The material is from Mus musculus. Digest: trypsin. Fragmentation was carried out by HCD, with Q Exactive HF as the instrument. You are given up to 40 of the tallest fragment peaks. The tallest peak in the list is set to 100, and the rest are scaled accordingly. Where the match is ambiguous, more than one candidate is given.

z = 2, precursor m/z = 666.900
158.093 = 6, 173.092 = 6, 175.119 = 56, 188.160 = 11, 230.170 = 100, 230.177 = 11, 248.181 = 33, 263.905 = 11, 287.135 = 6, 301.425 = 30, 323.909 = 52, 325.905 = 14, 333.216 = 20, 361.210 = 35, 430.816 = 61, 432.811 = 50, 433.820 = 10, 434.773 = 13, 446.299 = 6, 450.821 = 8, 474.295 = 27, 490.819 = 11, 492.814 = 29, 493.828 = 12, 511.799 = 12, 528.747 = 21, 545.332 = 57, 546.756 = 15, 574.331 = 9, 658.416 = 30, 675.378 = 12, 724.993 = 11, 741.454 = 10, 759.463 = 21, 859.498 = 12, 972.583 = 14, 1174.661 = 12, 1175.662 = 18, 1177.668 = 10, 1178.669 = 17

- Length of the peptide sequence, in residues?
  Peptide length = 10 residues.

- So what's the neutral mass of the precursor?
  From (m/z − 1.00728) × 2 we get 1331.785 Da.

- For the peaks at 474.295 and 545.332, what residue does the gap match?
  Observed 71.037, residue mass 71.037, matched to alanine (A).

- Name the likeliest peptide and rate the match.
  (tmt)-MLAITANTLR
Assignment confidence: very strong, 99%
Lower-ranked matches: -

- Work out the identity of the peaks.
  - 158.093: y1-NH3
- 175.119: y1
- 230.170: intact tag
- 287.135: int TAN
- 333.216: a1
- 361.210: b1
- 446.299: a2
- 474.295: b2
- 545.332: b3
- 574.331: y5
- 658.416: b4
- 675.378: y6
- 741.454: b5-H2O
- 759.463: b5
- 859.498: y8
- 972.583: y9